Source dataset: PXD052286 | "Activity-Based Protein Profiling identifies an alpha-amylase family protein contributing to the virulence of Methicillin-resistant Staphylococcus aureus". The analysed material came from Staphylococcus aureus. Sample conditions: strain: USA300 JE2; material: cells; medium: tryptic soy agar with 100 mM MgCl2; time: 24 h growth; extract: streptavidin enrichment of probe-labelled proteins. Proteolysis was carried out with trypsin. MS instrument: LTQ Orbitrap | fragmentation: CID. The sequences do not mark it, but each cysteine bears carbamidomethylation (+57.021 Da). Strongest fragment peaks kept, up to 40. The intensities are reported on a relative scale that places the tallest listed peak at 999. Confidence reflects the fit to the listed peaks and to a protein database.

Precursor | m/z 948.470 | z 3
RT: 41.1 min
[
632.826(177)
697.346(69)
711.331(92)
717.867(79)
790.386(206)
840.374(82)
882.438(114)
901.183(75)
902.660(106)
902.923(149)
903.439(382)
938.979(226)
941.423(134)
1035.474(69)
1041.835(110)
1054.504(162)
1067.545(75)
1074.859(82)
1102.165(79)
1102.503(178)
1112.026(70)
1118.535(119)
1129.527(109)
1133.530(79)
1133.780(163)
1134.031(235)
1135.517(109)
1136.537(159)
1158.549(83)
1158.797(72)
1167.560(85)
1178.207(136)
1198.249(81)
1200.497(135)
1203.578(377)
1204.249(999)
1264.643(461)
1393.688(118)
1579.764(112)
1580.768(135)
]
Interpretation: TVAKPIDEFTSGGFEPILTESYQADK
P(correct): 0.60
Neutral mass: 2842.388 Da
Fragment matches: y11++ at 632.826, y12++ at 697.346, y6 at 711.331, b15++ at 790.386, y7 at 840.374, y8 at 941.423, y9 at 1054.504, y11 at 1264.643, y12 at 1393.688, b15 at 1579.764, b15 isotope at 1580.768